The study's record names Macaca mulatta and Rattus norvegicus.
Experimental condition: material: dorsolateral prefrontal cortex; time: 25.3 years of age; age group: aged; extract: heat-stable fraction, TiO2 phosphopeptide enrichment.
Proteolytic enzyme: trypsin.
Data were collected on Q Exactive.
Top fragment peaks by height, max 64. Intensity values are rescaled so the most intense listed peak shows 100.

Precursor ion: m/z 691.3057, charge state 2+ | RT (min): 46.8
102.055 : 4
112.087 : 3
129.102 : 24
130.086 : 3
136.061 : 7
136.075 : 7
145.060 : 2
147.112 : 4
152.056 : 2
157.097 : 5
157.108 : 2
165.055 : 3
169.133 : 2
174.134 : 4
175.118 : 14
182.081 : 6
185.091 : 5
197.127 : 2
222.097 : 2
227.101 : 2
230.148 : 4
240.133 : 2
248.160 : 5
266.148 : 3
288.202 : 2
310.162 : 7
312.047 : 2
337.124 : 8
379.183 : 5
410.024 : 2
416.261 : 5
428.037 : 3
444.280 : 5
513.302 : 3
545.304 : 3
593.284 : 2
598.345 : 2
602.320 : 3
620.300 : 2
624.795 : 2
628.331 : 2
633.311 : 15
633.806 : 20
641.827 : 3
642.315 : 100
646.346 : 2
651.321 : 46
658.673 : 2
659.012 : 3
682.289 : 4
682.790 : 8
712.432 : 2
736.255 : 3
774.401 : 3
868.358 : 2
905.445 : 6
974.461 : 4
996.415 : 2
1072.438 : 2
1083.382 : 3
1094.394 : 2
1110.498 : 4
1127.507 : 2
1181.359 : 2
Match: RH[+15.9949]S[+79.9663]MQTEQIR (secure, 99%)
Modifications: oxidation on H2 and phosphorylation on S3 | Molecular formula: C51H89N20O21PS | Calculated mass: 1380.5969 Da | Intensity explained: 45% | Cleavages seen: 8 of 9
Ions assigned:
102.055,imm. E
112.087,imm. R-NH3
157.108,y1-H2O
175.118,y1
288.202,y2
310.162,b2
379.183,b3-H3PO4
416.261,y3
545.304,y4
628.331,y5-H2O
642.315,parent-H3PO4(2+)
646.346,y5
682.289,parent-H2O(2+)
682.790,parent-NH3(2+)
736.255,b5
774.401,y6
868.358,b7-H3PO4
905.445,y7
974.461,y8-H3PO4
996.415,b8-H3PO4
1072.438,y8
1094.394,b8
1127.507,y9-H3PO4